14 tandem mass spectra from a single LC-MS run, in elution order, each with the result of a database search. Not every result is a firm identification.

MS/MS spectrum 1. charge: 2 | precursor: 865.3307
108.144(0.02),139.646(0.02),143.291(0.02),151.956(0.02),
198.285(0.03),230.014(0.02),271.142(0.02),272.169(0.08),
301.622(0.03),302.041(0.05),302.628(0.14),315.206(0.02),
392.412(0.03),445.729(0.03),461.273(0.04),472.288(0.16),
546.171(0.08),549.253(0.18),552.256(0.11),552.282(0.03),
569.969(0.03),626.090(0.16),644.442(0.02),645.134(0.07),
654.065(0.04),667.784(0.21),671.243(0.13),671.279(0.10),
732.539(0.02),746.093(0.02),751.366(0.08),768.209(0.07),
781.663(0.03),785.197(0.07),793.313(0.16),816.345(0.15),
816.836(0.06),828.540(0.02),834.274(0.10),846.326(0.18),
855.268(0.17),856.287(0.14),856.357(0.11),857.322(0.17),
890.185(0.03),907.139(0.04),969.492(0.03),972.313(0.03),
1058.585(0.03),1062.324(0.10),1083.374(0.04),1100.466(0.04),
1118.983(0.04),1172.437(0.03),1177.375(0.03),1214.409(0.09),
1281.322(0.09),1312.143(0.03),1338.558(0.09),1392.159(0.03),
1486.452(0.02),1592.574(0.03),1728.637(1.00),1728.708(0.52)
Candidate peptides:
* HS(ph)SPHQSEDEEDPR	toss-up, 45%
* HSS(ph)PHQSEDEEDPR	toss-up, 40%
Fragment assignments, taking the likeliest candidate:
816.345	prec-H3PO4(2+)
1338.558	y_11
1214.409	b_10
272.169	y_2
1592.574	y_13

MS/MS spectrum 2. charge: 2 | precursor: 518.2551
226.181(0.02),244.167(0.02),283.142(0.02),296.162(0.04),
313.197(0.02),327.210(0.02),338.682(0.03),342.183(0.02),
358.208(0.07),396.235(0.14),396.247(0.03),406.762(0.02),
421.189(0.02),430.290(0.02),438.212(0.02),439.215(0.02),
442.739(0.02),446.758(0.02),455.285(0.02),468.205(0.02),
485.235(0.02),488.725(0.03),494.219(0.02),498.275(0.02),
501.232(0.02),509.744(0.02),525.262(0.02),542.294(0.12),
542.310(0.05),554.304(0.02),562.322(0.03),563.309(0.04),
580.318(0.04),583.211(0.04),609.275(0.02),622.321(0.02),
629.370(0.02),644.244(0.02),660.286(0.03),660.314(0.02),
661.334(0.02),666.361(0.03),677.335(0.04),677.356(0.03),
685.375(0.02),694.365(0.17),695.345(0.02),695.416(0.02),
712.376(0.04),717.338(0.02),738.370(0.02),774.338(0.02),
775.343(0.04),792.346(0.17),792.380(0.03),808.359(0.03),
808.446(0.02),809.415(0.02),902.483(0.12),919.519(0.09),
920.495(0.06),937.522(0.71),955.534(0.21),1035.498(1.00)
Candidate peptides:
* RAVS(ph)PSNPK	near certain, 99%
Fragment assignments:
1035.498	prec
694.365	b_7-H3PO4
792.346	b_7
396.235	b_4-H3PO4
542.294	y_5
358.208	y_3
580.318	b_6-H3PO4
660.286	b_6-H2O
808.359	y_7
509.744	prec-NH3(2+)
244.167	y_2
327.210	b_3
525.262	y_5-NH3
494.219	b_4
774.338	b_7-H2O

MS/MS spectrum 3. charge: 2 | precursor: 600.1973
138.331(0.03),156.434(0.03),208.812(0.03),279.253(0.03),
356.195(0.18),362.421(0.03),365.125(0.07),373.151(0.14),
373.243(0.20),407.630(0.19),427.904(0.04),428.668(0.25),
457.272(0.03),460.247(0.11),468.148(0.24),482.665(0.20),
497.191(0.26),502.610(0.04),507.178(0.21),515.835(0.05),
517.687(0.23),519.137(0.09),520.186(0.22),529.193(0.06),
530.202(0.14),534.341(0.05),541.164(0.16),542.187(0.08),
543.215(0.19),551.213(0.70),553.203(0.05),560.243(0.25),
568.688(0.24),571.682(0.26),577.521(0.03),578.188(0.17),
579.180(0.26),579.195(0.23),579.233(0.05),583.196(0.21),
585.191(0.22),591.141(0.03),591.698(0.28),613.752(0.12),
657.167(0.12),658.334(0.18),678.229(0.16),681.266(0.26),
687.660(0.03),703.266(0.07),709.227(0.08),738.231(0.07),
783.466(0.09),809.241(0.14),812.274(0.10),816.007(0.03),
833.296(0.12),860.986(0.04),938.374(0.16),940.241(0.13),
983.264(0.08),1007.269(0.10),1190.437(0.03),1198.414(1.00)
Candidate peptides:
* QM(ox)Y(ph)QDC(cam)MK	likely, 70%
Fragment assignments:
551.213	prec-H3PO4(2+)
591.698	prec-NH3(2+)
681.266	y_5
519.137	b_3
553.203	y_4

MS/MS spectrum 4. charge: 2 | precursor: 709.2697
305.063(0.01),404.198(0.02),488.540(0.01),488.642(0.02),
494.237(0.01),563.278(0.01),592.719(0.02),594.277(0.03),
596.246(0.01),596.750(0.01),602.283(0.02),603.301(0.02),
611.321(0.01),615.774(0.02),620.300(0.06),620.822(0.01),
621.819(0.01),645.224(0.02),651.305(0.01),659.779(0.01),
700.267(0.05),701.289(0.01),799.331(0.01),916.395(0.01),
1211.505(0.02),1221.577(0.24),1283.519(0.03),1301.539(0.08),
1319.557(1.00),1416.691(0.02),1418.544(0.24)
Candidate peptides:
* HS(ph)DSIARS(ph)PC(cam)K	toss-up, 50%
* HS(ph)DS(ph)IARSPC(cam)K	long shot, 5%
Fragment assignments, taking the likeliest candidate:
700.267	prec-H2O(2+)
404.198	y_3
305.063	b_2

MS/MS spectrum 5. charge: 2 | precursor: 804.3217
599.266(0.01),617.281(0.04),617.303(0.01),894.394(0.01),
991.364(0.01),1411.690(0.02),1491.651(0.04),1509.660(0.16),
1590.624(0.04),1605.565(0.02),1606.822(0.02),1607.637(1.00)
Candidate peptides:
* RKGS(ph)DS(ph)SIPDEEK	long shot, 20%
* RKGS(ph)DSS(ph)IPDEEK	long shot, 20%
* RKGSDS(ph)S(ph)IPDEEK	long shot, 15%
Fragment assignments, taking the likeliest candidate:
1607.637	prec
617.281	y_5
991.364	b_8
599.266	y_5-H2O

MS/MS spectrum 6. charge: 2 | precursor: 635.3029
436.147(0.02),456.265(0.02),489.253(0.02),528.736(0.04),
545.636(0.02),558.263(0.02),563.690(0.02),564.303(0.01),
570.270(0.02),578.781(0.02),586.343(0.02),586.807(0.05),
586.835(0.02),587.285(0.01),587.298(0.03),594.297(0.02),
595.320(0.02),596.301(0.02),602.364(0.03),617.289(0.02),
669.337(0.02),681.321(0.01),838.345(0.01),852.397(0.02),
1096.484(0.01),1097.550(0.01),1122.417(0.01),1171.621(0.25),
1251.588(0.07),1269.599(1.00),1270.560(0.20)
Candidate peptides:
* NERTS(ph)VAGTVR	likely, 65%
* NERT(ph)SVAGTVR	long shot, 25%
Fragment assignments, taking the likeliest candidate:
1269.599	prec
602.364	y_6
570.270	b_5-H3PO4
669.337	b_6-H3PO4
852.397	y_8-H2O
838.345	b_7

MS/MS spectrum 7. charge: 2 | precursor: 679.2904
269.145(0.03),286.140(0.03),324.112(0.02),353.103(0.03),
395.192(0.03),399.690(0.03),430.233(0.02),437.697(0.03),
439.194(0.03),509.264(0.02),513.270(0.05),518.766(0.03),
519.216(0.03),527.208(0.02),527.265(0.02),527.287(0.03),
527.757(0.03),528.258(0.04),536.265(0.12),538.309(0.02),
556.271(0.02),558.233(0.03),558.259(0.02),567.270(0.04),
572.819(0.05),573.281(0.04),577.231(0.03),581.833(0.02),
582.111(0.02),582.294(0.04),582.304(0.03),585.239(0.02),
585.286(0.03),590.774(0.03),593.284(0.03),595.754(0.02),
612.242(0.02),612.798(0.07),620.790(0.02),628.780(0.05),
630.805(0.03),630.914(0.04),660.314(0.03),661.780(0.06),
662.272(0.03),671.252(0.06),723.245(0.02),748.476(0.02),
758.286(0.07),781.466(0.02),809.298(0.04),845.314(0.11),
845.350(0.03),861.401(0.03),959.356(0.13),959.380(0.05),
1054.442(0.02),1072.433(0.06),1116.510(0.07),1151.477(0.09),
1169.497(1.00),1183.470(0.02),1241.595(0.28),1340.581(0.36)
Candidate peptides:
* TSPLNSSGSS(ph)QGR	likely, 80%
* TSPLNSSGS(ph)SQGR	long shot, 20%
Fragment assignments, taking the likeliest candidate:
1169.497	y_11
959.356	y_9
536.265	y_11-H3PO4(2+)
845.314	y_8
1151.477	y_11-H2O
758.286	y_7
1072.433	y_10
671.252	y_6
513.270	b_5
573.281	y_6-H3PO4
582.294	b_6-H2O
660.314	y_7-H3PO4
286.140	b_3
1183.470	b_12
1054.442	y_10-H2O
556.271	internal-PLNSSG

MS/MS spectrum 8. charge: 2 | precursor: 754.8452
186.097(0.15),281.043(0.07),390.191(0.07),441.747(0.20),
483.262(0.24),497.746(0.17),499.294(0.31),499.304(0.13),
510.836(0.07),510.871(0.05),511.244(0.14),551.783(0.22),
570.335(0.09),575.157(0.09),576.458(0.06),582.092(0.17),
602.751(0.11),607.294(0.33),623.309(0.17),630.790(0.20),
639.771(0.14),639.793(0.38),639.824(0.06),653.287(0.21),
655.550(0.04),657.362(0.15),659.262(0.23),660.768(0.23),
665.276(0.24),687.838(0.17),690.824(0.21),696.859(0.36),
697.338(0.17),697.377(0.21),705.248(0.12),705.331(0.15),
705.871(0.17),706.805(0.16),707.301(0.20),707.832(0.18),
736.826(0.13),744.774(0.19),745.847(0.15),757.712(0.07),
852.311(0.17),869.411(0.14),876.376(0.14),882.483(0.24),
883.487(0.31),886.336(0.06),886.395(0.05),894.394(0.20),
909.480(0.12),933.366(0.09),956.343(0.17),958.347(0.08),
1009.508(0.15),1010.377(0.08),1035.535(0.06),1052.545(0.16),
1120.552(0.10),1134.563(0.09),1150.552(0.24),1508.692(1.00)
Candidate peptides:
* ETQST(ph)PQSAPQVR	likely, 65%
* ETQS(ph)TPQSAPQVR	long shot, 30%
Fragment assignments, taking the likeliest candidate:
639.793	y_11(2+)
499.294	y_4
483.262	y_9-H3PO4(2+)
882.483	y_8
441.747	y_8(2+)
630.790	y_11-H2O(2+)
852.311	b_7
1052.545	y_10-H3PO4
657.362	y_6
745.847	prec-H2O(2+)
570.335	y_5
1010.377	b_9

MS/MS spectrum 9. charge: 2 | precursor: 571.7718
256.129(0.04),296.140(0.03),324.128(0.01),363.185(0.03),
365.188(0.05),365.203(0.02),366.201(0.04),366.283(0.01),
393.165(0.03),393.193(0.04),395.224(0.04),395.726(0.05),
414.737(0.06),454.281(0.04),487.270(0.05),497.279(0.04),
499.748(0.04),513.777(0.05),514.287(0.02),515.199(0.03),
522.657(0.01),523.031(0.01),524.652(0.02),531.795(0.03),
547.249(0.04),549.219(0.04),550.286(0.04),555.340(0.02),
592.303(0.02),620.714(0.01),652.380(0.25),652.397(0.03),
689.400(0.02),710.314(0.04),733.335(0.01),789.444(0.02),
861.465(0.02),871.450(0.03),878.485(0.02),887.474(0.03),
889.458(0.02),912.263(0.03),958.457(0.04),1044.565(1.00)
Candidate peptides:
* SPAHPT(ph)PLSR	toss-up, 60%
* SPAHPTPLS(ph)R	long shot, 30%
Fragment assignments, taking the likeliest candidate:
652.380	y_6-H3PO4
393.193	b_4
256.129	b_3
395.224	y_7-H3PO4(2+)
958.457	y_8
454.281	y_4-H2O
789.444	y_7-H3PO4
733.335	y_6-NH3

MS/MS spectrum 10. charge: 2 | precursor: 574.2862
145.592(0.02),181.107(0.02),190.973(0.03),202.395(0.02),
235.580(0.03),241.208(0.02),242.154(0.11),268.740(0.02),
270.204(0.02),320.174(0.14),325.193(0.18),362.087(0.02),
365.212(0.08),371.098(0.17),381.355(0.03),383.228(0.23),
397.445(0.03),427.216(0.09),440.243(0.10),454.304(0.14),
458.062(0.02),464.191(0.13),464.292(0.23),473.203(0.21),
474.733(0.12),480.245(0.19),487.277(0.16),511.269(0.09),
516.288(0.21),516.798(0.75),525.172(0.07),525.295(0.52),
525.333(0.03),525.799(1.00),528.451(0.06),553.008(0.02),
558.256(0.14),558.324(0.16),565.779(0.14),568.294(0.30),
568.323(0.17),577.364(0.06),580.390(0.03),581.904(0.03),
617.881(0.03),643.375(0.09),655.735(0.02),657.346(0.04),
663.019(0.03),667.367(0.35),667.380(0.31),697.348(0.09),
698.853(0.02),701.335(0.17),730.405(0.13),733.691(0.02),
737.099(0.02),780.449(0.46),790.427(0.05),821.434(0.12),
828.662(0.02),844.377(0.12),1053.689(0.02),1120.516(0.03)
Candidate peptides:
* S(ph)SILVQHQR	very likely, 95%
* SS(ph)ILVQHQR	long shot, 5%
Fragment assignments, taking the likeliest candidate:
525.295	prec-H3PO4(2+)
780.449	y_6
667.367	y_5
568.294	y_4
383.228	b_4-H3PO4
565.779	prec-NH3(2+)
454.304	internal-ILVQ
440.243	y_3

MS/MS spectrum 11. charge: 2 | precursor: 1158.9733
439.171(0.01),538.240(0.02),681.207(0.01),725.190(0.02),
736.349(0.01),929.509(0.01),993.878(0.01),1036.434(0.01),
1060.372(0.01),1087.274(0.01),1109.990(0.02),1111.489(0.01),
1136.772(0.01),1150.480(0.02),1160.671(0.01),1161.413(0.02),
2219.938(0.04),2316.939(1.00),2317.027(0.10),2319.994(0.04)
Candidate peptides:
* AAGDGEATTPEERES(ph)PTVS(ph)PR	long shot, 30%
* AAGDGEATT(ph)PEERESPTVS(ph)PR	long shot, 20%
* AAGDGEAT(ph)TPEERESPTVS(ph)PR	long shot, 5%
Fragment assignments, taking the likeliest candidate:
2316.939	prec
1109.990	prec-H3PO4(2+)
538.240	y_4
1150.480	prec-NH3(2+)
439.171	y_3
736.349	y_6

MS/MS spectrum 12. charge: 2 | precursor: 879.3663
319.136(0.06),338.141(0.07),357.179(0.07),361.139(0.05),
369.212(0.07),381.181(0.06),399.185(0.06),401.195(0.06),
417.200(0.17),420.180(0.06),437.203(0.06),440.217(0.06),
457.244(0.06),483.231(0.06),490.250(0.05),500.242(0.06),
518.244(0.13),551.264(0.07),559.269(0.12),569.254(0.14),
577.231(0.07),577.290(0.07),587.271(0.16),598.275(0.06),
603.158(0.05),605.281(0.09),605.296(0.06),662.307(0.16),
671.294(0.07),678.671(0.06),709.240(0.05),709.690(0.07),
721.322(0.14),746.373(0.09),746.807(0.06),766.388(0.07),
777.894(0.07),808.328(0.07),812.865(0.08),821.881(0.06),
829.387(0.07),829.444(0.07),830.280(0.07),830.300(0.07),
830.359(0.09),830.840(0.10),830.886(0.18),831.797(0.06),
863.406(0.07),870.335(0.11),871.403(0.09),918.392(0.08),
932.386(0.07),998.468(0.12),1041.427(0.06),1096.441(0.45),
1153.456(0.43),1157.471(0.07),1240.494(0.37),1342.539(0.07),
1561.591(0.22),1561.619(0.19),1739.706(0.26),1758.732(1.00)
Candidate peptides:
* TESVTSGPMSPEGS(ph)PSK	toss-up, 45%
* TESVTSGPMS(ph)PEGSPSK	long shot, 20%
* TESVTSGPMSPEGSPS(ph)K	long shot, 20%
Fragment assignments, taking the likeliest candidate:
1096.441	y_10
1153.456	y_11
1240.494	y_12
417.200	b_4
662.307	b_7
587.271	b_6-H2O
518.244	b_5
998.468	y_10-H3PO4
605.281	b_6
577.231	y_11(2+)
457.244	y_5-H3PO4
399.185	b_4-H2O
500.242	b_5-H2O
490.250	a_5

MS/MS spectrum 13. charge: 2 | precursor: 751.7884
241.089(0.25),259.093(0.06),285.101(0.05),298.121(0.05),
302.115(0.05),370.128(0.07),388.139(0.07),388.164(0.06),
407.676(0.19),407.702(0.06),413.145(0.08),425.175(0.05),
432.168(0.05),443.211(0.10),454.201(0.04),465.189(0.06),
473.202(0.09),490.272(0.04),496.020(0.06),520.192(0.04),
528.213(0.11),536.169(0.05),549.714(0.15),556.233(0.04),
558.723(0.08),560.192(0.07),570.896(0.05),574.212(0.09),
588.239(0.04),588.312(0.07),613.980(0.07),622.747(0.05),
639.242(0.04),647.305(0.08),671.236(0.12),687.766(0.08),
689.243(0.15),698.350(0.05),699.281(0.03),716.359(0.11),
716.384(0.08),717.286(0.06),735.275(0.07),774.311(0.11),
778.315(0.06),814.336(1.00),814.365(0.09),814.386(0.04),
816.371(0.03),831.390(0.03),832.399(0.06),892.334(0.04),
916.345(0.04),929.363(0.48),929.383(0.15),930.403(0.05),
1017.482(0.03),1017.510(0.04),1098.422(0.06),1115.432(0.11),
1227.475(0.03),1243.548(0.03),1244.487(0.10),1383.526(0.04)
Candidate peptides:
* EEEWDPEYT(ph)PK	near certain, 98%
Fragment assignments:
814.336	y_6
929.363	y_7
407.676	y_6(2+)
689.243	b_5
549.714	y_8-NH3(2+)
671.236	b_5-H2O
528.213	internal-EWDP
716.359	y_6-H3PO4
1115.432	y_8
1244.487	y_9
574.212	b_4
388.139	b_3
370.128	b_3-H2O
1098.422	y_8-NH3
259.093	b_2
465.189	y_7(2+)
717.286	y_5
302.115	internal-WD
425.175	y_3
622.747	y_9(2+)
490.272	y_4-H3PO4
588.239	y_4
831.390	y_7-H3PO4
699.281	y_5-H2O
1017.482	y_8-H3PO4
1227.475	y_9-NH3

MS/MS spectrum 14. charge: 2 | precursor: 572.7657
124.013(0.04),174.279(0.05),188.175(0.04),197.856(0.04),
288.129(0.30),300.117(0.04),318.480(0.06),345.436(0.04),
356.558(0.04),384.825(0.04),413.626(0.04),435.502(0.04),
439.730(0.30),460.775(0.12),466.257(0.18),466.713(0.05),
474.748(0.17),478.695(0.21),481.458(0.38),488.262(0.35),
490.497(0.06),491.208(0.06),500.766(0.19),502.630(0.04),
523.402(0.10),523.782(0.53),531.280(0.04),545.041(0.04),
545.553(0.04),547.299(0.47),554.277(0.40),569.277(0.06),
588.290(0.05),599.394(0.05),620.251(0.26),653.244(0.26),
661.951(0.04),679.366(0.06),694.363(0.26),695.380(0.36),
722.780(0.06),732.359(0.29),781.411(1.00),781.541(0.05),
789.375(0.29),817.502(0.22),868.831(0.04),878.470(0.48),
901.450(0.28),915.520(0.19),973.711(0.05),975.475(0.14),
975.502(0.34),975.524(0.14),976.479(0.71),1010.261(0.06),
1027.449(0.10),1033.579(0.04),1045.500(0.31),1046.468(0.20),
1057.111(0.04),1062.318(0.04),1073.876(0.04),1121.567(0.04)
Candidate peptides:
* VS(ph)PSFSAELK	very likely, 85%
Fragment assignments:
781.411	y_7
523.782	prec-H3PO4(2+)
878.470	y_8
547.299	y_5
439.730	y_8(2+)
694.363	y_6
1027.449	y_9-H2O

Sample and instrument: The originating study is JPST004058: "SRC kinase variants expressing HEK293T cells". The sample material stems from Homo sapiens. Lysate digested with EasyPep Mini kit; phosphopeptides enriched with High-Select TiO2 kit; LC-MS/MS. Conditions of this sample: strain: HEK293T; material: cell lysate; extract: TiO2 phosphopeptide enrichment; genotype: GFP only (control). The digesting enzyme was trypsin.